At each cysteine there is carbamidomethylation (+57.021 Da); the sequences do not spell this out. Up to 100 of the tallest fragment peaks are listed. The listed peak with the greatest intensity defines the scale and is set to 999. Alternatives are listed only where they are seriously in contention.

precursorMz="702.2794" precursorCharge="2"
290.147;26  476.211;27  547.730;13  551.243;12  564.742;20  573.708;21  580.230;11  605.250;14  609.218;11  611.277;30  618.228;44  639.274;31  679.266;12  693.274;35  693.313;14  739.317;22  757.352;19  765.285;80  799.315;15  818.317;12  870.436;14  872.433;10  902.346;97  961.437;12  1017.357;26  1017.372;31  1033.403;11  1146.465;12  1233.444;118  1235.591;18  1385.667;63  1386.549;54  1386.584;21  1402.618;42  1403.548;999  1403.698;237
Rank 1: GISEDHCEGEDR (confidence 99%)
PTMs: only the fixed ones; Chemical formula: C53H82N18O25S; Calculated mass: 1402.5419 Da; Precursor error: +1.7 ppm; Bonds covered: 8 of 11; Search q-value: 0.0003; Specificity: one end was not made by the enzyme
What each peak is: y2 at 290.147, y4 at 476.211, y5 at 605.250, y6 at 765.285, y7 at 902.346, y8 at 1017.372, y9++ at 573.708, y10 at 1233.444, b6 at 639.274, a6 at 611.277, parent-H2O++ at 693.274, parent at 1403.548

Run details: The sample derives from Mus musculus. Recorded for this sample: material: bone marrow myeloma cells; treatment: immunoprecipitation with anti-YBX1 antibody; extract: YBX1 immunoprecipitate, in-gel trypsin digest. Enzyme used for proteolysis: trypsin. Instrument = Q Exactive HF; fragmentation = CID.